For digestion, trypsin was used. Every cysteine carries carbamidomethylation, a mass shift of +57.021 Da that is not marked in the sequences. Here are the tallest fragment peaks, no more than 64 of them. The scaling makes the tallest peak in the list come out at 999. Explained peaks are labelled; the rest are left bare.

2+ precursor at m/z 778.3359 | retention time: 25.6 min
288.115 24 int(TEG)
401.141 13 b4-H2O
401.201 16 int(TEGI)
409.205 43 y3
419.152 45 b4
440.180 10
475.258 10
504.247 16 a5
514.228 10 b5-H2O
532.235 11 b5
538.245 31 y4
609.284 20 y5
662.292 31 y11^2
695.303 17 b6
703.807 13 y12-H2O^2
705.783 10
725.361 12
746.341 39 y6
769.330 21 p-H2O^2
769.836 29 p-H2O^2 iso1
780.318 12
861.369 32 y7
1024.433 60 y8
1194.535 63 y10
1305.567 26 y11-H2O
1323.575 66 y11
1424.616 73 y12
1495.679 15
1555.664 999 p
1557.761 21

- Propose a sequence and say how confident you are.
  MTEGIYDHAEFDK (secure)

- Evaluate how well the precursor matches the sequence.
  With a calculated m/z of 778.3403, the error comes to -5.7 ppm.